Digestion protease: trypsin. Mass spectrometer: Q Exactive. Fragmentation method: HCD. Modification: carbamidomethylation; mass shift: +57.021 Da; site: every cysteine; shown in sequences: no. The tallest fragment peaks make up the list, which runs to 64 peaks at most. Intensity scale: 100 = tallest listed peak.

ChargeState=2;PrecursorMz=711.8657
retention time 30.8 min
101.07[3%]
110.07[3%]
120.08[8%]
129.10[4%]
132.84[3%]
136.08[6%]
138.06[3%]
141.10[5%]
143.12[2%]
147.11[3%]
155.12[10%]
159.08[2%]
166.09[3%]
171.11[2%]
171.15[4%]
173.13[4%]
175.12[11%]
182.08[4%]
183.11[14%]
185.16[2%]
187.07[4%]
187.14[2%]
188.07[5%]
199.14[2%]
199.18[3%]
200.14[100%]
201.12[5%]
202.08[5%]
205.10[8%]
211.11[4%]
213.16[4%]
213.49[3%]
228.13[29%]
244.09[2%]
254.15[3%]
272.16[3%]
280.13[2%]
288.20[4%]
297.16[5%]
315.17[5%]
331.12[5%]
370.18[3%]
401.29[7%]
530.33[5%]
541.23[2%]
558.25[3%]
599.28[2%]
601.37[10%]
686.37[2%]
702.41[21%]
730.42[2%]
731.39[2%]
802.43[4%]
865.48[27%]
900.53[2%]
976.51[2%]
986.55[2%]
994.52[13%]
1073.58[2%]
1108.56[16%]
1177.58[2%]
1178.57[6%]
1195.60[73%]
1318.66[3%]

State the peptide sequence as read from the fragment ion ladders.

Precursor m/z 711.8657 at 2+ works out to 1421.717 Da neutral mass.

Series: y; read from: C-terminus; start: water plus a proton (19.018):
y1 175.12: +156.10 = R
y2 288.20: +113.08 = L/I
y3 401.29: +113.09 = L/I
y4 530.33: +129.04 = E
y5 601.37: +71.04 = A
y6 702.41: +101.04 = T
y7 865.48: +163.07 = Y
y8 994.52: +129.04 = E
y9 1108.56: +114.04 = N
y10 1195.60: +87.04 = S
From the final y ion to the full peptide (MH+): 227.12 = a gap that fits A + R, or L/I + N, or Q + V (order open)

The b ions, taken from the N-terminus, build up from a proton (1.007):
b2 228.13: +227.12 = a gap that fits A + R, or L/I + N, or Q + V (order open)
b3 315.17: +87.04 = S
b5 558.25: +243.08 = a gap that fits D + Q, or E + N (order open)

So far the sequence reads [gap 227.12]SNEYTAELLR, with masses in place of the unread parts. Each L may be isoleucine.

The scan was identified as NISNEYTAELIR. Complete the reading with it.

227.12 = NI (calculated 227.127)
The whole peptide comes to 1421.715 Da, against 1421.717 measured.

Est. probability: 0.99
Fragment annotation:
136.08 imm Y
173.13 internal IS-CO
175.12 y1
183.11 internal IS-H2O
200.14 a2
201.12 internal IS
202.08 internal SN
211.11 b2-NH3
228.13 b2
244.09 internal NE
288.20 y2
297.16 b3-H2O
315.17 b3
331.12 internal SNE
401.29 y3
530.33 y4
541.23 b5-NH3
558.25 b5
601.37 y5
702.41 y6
865.48 y7
976.51 y8-H2O
994.52 y8
1108.56 y9
1177.58 y10-H2O
1178.57 y10-NH3
1195.60 y10